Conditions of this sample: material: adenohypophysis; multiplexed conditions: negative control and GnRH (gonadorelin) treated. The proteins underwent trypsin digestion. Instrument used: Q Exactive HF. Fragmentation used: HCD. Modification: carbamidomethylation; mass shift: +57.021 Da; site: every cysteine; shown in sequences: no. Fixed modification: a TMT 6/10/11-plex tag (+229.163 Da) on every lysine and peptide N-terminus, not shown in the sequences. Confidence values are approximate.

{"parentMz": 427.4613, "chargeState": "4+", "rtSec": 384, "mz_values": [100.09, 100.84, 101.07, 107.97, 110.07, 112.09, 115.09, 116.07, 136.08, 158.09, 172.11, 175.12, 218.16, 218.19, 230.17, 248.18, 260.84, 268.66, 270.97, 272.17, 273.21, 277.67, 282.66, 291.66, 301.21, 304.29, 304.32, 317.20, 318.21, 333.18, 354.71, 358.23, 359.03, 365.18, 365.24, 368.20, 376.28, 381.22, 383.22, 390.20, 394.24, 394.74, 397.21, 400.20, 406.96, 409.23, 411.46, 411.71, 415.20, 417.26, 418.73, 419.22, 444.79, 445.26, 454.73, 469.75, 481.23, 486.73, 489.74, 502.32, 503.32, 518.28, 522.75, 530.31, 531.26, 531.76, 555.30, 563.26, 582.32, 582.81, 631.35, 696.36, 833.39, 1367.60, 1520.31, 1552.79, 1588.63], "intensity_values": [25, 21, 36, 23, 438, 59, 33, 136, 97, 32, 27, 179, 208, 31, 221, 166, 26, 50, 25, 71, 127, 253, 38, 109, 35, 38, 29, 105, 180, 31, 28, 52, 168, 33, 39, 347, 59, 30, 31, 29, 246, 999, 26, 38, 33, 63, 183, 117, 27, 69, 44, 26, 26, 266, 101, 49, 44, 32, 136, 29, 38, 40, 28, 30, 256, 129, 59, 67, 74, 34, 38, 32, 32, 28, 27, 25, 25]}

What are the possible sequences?
AGSHM[Oxidation]QDYGSRPR
Assignment confidence: 0.99
Alternatives: nothing close

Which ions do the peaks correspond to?
imm. Q = 101.07 | imm. H = 110.07 | imm. R-NH3 = 112.09 | imm. Y = 136.08 | y1-NH3 = 158.09 | y1 = 175.12 | tag ion = 230.17 | y2 = 272.17 | a1 = 273.21 | y5-H2O²⁺ = 277.67 | b4-H2O²⁺ = 282.66 | b4²⁺ = 291.66 | b1 = 301.21 | b2 = 358.23 | b5²⁺ = 365.18 | y6²⁺ = 368.20 | precursor-CH4SO⁴⁺ = 411.46 | precursor-CH4SO⁴⁺ isotope = 411.71 | a3 = 417.26 | b3 = 445.26 | y8-NH3²⁺ = 481.23 | b7²⁺ = 486.73 | y8²⁺ = 489.74 | y5-NH3 = 555.30 | y9²⁺ = 563.26 | b4 = 582.32 | y7-NH3 = 833.39

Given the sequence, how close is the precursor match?
Calculation gives m/z 427.4612, hence an error of +0.2 ppm.